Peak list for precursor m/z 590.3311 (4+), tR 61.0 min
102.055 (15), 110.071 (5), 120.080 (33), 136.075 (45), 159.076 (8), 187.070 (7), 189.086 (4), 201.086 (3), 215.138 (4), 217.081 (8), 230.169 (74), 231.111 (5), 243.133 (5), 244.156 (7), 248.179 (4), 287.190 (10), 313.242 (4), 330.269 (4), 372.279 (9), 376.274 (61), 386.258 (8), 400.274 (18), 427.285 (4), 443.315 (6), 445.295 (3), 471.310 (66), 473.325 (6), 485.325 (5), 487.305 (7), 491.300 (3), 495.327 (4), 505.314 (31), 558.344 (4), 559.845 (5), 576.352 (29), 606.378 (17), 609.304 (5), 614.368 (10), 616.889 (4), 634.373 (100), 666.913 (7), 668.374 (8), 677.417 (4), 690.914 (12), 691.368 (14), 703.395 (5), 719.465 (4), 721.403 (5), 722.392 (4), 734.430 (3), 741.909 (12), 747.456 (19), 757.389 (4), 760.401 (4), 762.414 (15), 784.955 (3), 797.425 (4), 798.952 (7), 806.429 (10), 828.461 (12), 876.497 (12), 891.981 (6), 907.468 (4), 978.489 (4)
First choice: [+229.1629]-GIAYIEFK[+229.1629]SEADAEK[+229.1629]
Certainty: high
Next best: nothing close
Modifications: a TMT 6/10/11-plex tag on the N-terminus, a TMT 6/10/11-plex tag on K8 and a TMT 6/10/11-plex tag on K15
Elemental formula: C99[13C]12H175N20[15N]3O32
Calculated mass: 2357.3087 Da
Mass error: -5.7 ppm
Explained intensity: 84%
Cleavages seen: 13 of 14
Protein match: Nucleolin (Ncl, P09405)
Position in protein: 432-446
Residues the ladder does not order: A11-D12
Fragment annotation:
ion	m/z
imm. E	102.055
imm. F	120.080
imm. Y	136.075
int AD-CO	159.076
int AD	187.070
int SE-CO	189.086
int EA	201.086
int IE-CO	215.138
int SE	217.081
cleaved tag	230.169
int IE	243.133
y2-H2O 2+	244.156
b1	287.190
a2	372.279
y1	376.274
b2	400.274
int K[+229.1629]S-H2O	427.285
a3	443.315
int K[+229.1629]S	445.295
b3	471.310
y2-H2O	487.305
y2	505.314
y3-H2O	558.344
y3	576.352
a4	606.378
b4	634.373
y8 2+	668.374
b8 2+	690.914
a5	719.465
int EFK[+229.1629]S	721.403
b9 2+	734.430
y9 2+	741.909
b5	747.456
y5	762.414
y10-H2O 2+	797.425
b10 2+	798.952
y10 2+	806.429
b6	876.497
b12 2+	891.981
y7	978.489

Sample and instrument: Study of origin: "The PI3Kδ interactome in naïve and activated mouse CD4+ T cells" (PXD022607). Origin (species): Mus musculus. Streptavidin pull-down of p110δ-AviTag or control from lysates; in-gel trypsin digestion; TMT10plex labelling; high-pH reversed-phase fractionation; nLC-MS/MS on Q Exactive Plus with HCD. Enzyme: trypsin. Acquisition: HCD on Q Exactive Plus.